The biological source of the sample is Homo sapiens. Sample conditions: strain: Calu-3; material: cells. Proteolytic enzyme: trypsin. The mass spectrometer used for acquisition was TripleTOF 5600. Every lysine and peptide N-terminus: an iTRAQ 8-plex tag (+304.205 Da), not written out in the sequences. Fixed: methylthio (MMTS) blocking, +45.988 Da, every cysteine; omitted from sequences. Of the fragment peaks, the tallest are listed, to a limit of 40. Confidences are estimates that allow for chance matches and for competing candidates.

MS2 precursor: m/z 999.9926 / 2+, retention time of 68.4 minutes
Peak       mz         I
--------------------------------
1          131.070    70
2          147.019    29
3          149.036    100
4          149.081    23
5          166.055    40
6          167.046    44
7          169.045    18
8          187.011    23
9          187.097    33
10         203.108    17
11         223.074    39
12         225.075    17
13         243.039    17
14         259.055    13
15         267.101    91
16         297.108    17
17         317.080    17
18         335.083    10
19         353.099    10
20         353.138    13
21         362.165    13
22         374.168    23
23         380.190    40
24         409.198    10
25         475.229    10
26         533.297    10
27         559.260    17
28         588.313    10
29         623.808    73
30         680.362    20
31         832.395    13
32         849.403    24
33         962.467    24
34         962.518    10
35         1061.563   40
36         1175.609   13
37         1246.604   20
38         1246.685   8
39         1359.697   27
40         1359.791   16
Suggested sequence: NNSNDIVNAIMELTM[Oxidation] 99%
Modifications: oxidation on M15
Chemical formula: C75[13C]7H139N22[15N]O30S2
Theoretical neutral mass: 1997.9705 Da
Error: +0.1 ppm
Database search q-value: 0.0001
Organism: Homo sapiens
Precursor neutral mass: 1997.971 Da
Residues whose order the peaks leave open: N1-N2, S3-D5, A9-I10, M11-E12
Labelled peaks: y1 at 166.055, y2 at 267.101, y3 at 380.190, b2 at 533.297, b5 at 849.403, b6 at 962.467, b7 at 1061.563, b8 at 1175.609, b10 at 1359.697